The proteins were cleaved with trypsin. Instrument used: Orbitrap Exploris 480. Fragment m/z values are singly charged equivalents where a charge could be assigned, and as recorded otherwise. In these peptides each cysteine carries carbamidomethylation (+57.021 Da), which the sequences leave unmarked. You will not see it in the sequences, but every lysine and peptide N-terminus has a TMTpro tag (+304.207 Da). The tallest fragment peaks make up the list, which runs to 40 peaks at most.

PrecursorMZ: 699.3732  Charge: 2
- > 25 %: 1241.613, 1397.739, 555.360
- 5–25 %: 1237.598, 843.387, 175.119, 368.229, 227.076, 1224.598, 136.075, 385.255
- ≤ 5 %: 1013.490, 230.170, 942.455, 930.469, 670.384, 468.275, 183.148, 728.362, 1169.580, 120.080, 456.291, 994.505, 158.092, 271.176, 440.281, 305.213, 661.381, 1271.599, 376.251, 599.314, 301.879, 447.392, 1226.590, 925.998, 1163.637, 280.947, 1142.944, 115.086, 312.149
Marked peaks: y1 175.119, y3 385.255, y4 456.291, y5 555.360, y6 670.384, y8 930.469, b1 468.275, b2 599.314, b3 728.362, b4 843.387, b5 942.455, b6 1013.490, y1-NH3 158.092, y2-NH3 271.176, y3-NH3 368.229, a1 440.281, prec 1397.739, imm. Y 136.075, whole tag 305.213
Candidate: YMEDVAPLR [0.99]
Elemental formula: C56[13C]7H101N13[15N]2O18S; Theoretical neutral mass: 1396.7345 Da; Matched intensity: 49%; Bonds covered: 7 of 8; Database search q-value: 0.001; Observed mass: 1396.732 Da